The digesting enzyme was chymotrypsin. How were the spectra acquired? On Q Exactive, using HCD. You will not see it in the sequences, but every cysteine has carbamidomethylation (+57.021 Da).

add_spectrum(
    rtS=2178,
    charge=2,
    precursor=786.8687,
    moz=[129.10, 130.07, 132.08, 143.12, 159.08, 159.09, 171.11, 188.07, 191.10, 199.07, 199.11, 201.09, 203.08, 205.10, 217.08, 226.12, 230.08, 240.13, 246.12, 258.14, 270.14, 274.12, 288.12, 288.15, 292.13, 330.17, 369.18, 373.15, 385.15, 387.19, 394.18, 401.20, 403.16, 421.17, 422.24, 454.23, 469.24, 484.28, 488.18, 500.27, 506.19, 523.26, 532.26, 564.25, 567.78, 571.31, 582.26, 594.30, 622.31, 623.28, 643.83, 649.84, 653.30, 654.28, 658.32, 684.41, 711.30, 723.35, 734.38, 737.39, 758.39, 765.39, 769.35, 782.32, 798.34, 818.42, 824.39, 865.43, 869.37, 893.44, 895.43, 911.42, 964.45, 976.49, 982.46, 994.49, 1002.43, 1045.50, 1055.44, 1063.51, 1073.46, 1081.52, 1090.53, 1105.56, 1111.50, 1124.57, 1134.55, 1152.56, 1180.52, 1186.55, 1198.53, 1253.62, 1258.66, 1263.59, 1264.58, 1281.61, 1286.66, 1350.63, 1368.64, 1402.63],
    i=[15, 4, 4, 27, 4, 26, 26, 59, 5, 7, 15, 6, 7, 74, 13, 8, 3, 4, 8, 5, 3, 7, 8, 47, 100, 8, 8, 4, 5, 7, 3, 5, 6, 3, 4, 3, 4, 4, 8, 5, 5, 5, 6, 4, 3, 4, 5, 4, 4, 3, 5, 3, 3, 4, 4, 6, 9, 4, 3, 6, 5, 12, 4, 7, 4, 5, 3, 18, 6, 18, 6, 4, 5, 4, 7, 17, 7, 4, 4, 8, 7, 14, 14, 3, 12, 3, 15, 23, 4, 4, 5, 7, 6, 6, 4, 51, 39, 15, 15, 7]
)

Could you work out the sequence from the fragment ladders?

From precursor m/z 786.8687 and charge 2+, the neutral mass comes to 1571.723 Da.

The y ions, taken from the C-terminus, build up from water plus a proton (19.018):
y1 205.10: +186.08 = W
y2 292.13: +87.03 = S
y3 421.17: +129.04 = E
y ion 1002.43: +581.26 = an open gap
y ion 1073.46: +71.03 = A
y ion 1186.55: +113.09 = L/I
y ion 1402.63: +216.08 = possibly D + T, or E + S
Step from the last y ion to MH+: 170.10 = possibly A + V, or G + L/I

b-ion ladder, read starting at the N-terminus, from a single proton (1.007):
b2 171.11: +170.10 = possibly A + V, or G + L/I
b3 258.14: +87.03 = S
b4 387.19: +129.05 = E
b5 500.27: +113.08 = L/I
b6 571.31: +71.04 = A
b8 765.39: +194.08 = possibly G + H
b9 893.44: +128.05 = Q
b10 994.49: +101.05 = T
b11 1081.52: +87.03 = S
b12 1152.56: +71.04 = A
b13 1281.61: +129.05 = E
b14 1368.64: +87.03 = S
From the final b ion to the whole peptide (MH+ minus water): 186.08 = W

Together the steps give <gap 170.10>SELA<gap 194.08>QTSAESW, with each open stretch written as its mass. Each L may be isoleucine.

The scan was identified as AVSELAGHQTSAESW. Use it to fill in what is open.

170.10 = AV (calculated 170.106)
194.08 = GH (calculated 194.080)
Calculated mass 1571.722 Da; observed 1571.723 Da.

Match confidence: 0.99
Peak assignments: y(2) at 292.13 | y(1) at 205.10 | b(13) at 1281.61 | a(2) at 143.12 | b(2) at 171.11 | imm W at 159.09 | b(12) at 1152.56 | b(9) at 893.44 | b(10) at 994.49 | b(14)-H2O at 1350.63 | b(14) at 1368.64 | b(12)-H2O at 1134.55 | b(11) at 1081.52 | internal SE at 217.08 | b(8) at 765.39 | b(11)-H2O at 1063.51 | internal SAE at 288.12 | internal SEL at 330.17 | b(4)-H2O at 369.18 | y(9) at 1002.43 | y(10) at 1073.46 | y(2)-H2O at 274.12 | b(4) at 387.19 | a(13) at 1253.62 | internal SE-H2O at 199.07 | y(13) at 1402.63 | internal AE at 201.09 | y(3)-H2O at 403.16 | b(11)-H2O++ at 532.26 | a(8) at 737.39 | b(13)-H2O at 1263.59 | b(3) at 258.14 | internal SELA at 401.20 | b(5) at 500.27 | b(10)-H2O at 976.49 | internal SA at 159.08 | b(6) at 571.31 | b(3)-H2O at 240.13 | b(13)-NH3 at 1264.58 | y(11) at 1186.55 | y(3) at 421.17 | b(12)-H2O++ at 567.78 | a(12) at 1124.57 | internal AGHQ at 394.18